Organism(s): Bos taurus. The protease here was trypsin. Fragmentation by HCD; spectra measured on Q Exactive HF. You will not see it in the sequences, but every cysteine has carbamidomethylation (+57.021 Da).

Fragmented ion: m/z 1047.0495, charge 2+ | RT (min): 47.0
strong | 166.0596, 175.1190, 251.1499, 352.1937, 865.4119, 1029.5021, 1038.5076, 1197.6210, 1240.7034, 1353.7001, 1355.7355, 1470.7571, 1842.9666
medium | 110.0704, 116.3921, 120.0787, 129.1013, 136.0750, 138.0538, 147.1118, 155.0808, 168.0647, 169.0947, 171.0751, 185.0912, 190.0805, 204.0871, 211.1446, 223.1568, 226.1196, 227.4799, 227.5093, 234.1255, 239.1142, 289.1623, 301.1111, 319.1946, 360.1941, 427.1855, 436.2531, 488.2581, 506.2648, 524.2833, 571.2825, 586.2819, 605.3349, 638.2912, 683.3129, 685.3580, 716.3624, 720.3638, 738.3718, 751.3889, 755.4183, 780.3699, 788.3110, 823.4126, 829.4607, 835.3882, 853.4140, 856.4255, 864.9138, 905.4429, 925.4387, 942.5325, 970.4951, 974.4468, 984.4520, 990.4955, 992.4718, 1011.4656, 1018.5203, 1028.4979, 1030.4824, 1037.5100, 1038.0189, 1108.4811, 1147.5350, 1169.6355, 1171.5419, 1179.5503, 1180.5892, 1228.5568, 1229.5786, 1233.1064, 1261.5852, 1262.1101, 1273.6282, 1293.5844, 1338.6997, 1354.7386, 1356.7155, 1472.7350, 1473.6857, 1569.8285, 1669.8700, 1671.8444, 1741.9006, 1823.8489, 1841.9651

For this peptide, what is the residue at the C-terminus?
Residue: arginine (R).

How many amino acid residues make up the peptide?
It contains 19 residues.

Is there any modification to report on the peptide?
Modified: yes (deamidation on N8).

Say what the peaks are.
251.1499 = b2 | 175.1190 = y1 | 1470.7571 = y13 | 1842.9666 = y17 | 1355.7355 = y12 | 1240.7034 = y11 | 352.1937 = b3 | 1741.9006 = y16 | 110.0704 = immonium H | 360.1941 = y3 | 829.4607 = y7 | 223.1568 = a2 | 1569.8285 = y14 | 506.2648 = b5-H2O | 605.3349 = b6-H2O | 738.3718 = b7 | 571.2825 = y5-NH3 | 990.4955 = y18++ | 524.2833 = b5 | 716.3624 = y6 | 853.4140 = b8 | 1338.6997 = y12-NH3 | 720.3638 = b7-H2O | 835.3882 = b8-H2O | 942.5325 = y8

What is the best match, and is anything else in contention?
IHTATVDN[Deamidated]ANLLLQIDNAR [high]

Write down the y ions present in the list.
y1, y3, y6, y7, y8, y11, y12, y13, y14, y16, y17 and y18.

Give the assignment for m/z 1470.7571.
The signal at m/z 1470.7571 corresponds to y13, namely the last 13 residues (DNANLLLQIDNAR), charge 1+.

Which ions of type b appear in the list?
b2, b3, b5, b7 and b8.

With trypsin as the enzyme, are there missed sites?
None.